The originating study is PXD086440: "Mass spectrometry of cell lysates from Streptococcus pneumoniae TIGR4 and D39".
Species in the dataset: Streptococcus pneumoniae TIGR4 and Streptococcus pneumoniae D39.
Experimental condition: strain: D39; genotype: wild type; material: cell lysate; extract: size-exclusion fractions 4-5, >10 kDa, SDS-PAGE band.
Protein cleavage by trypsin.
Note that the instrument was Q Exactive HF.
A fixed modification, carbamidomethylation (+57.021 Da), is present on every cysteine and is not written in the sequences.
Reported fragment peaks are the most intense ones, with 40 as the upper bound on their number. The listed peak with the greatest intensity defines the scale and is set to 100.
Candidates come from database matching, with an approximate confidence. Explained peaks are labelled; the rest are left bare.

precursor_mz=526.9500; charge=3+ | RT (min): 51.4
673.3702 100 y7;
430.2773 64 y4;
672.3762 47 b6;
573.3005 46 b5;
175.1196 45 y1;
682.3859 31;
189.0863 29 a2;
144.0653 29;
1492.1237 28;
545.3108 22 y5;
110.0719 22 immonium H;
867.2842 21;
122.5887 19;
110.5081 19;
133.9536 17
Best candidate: DTSLRVPHGADGVVR (confidence 90%)
Backbone bonds with an ion: 6 of 14
Protein match: DNA-directed RNA polymerase subunit beta (rpoB, Q04IK6)
Taxon: Streptococcus pneumoniae
Precursor neutral mass: 1577.828 Da
Order not shown by the fragments: D1-R5, P7-H8, G9-A10, G12-V14